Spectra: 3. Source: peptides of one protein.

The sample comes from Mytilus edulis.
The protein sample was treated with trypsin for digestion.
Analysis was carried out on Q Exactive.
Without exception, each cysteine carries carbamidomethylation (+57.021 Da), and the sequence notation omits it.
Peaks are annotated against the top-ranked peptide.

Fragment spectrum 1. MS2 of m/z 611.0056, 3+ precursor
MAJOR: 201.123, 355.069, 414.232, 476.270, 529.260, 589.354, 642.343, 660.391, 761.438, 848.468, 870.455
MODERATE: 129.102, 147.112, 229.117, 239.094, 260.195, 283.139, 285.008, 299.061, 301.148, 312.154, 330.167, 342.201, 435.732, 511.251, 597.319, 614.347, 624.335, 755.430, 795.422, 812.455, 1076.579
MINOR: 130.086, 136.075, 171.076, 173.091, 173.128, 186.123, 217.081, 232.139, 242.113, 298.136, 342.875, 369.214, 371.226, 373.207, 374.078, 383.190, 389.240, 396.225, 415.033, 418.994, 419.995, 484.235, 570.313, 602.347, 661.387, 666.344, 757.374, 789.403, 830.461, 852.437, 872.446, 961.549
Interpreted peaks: y1-H2O 129.102; y1-NH3 130.086; y1 147.112; int(TA) 173.091; int(LS-CO) 173.128; int(GK) 186.123; int(LS) 201.123; int(SE) 217.081; int(ID) 229.117; y2 260.195; b3-H2O 283.139; b3 301.148; int(LSE-H2O) 312.154; int(LSE) 330.167; int(IDI) 342.201; b7-H2O++ 369.214; y3-H2O 371.226; int(LSTA) 373.207; y3 389.240; b4-H2O 396.225; b4 414.232; b8++ 435.732; y4 476.270; b5-H2O 511.251; b5 529.260; y5 589.354; a6 614.347; b6-H2O 624.335; b6 642.343; y6 660.391; b7 755.430; y7 761.438; y8-H2O 830.461; y8 848.468; b8-H2O 852.437; b8 870.455; y9 961.549; y10 1076.579
Proposed sequence: DGKIDIIDLSTALSELK
Certainty: very strong
Alternative assignments: none

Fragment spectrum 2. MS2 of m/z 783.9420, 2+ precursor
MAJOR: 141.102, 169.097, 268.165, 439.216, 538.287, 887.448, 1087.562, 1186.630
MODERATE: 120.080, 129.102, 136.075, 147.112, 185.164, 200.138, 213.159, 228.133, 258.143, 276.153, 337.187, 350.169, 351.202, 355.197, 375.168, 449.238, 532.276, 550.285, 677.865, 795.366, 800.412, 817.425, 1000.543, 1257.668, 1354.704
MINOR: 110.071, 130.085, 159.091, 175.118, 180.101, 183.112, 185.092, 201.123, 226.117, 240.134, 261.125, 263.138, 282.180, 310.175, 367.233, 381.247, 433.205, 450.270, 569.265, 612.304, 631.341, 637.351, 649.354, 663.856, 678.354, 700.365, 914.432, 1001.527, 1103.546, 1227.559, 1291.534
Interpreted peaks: y1-H2O 129.102; y1-NH3 130.085; imm(Y) 136.075; int(PA-CO) 141.102; y1 147.112; int(PA) 169.097; int(SI-H2O) 183.112; a2 185.164; int(SI) 201.123; b2 213.159; y2-H2O 258.143; int(YV) 263.138; int(PAV) 268.165; y2 276.153; int(LPA) 282.180; int(SYV) 350.169; int(PAVS) 355.197; b4 381.247; y3 439.216; int(SYVV) 449.238; y4 538.287; y5 637.351; y12++ 677.865; y6 800.412; y7 887.448; y8 1000.543; y9 1087.562; y10 1186.630; y11 1257.668; y12 1354.704
Proposed sequence: VLPAVSISYVVYEK
Certainty: very strong
Alternative assignments: none

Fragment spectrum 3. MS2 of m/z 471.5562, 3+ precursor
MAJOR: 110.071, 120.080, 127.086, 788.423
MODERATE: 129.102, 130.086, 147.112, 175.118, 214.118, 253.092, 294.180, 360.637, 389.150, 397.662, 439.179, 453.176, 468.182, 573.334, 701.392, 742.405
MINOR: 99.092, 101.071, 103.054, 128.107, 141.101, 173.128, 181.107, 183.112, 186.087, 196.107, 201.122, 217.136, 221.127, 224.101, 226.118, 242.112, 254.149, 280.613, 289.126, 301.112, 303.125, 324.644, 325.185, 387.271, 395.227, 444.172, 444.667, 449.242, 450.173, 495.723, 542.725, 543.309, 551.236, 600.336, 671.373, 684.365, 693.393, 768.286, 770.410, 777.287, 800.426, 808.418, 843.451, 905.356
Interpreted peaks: imm(Q) 101.071; imm(H) 110.071; imm(F) 120.080; y1-H2O 129.102; y1-NH3 130.086; y1 147.112; int(GQ) 186.087; b2 253.092; y2 294.180; int(DGQ) 301.112; b5++ 303.125; b6++ 360.637; b7++ 389.150; y3 395.227; b8-H2O++ 444.172; b8-NH3++ 444.667; b4-H2O 450.173; b8++ 453.176; b4 468.182; b10-H2O++ 551.236; y6 693.393; b7 777.287; y7 808.418
Proposed sequence: HDTNHDGQITFK
Certainty: very strong
Alternative assignments: none

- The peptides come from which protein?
  SLC25A23S (MEDL_18831, A0A8S3RCR9).

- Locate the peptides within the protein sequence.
  DGKIDIIDLSTALSELK (31-47), HDTNHDGQITFK (62-73), VLPAVSISYVVYEK (445-458).

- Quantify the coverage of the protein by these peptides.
  Coverage = 43/468 residues = 9%.